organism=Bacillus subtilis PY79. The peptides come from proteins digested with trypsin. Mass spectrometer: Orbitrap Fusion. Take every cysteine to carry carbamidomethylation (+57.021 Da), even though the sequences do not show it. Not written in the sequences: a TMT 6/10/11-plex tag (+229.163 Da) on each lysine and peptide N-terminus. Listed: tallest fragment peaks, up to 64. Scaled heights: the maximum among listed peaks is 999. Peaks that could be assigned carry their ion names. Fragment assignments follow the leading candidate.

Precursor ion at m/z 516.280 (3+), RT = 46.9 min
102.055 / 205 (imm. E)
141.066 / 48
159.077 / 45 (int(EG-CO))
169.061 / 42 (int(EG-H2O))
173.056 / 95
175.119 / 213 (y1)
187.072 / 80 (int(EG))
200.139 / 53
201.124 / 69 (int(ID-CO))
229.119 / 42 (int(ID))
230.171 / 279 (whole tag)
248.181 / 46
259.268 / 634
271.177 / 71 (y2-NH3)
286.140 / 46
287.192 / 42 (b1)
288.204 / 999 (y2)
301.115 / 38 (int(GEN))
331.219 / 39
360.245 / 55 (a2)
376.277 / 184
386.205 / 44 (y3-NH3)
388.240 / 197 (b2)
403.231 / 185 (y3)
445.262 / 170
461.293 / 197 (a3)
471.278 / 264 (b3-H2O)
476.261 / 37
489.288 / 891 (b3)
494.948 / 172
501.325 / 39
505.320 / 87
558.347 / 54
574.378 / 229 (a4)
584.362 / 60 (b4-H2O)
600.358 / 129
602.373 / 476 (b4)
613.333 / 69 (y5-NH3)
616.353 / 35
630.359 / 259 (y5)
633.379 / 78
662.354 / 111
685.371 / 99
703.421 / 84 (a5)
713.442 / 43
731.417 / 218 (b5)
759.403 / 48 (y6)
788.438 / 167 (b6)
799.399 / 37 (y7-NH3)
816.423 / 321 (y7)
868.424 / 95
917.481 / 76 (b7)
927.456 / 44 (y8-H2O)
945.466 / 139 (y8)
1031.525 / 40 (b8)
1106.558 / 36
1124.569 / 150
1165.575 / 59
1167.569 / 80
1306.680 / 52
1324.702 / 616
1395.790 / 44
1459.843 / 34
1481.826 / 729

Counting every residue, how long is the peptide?
Residues: 12.

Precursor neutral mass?
1545.818 Da [(m/z − 1.00728) × 3].

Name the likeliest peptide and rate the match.
GTTLEGENIDIR
Match confidence: very strong, 99%

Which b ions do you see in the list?
b1, b2, b3, b4, b5, b6, b7 and b8.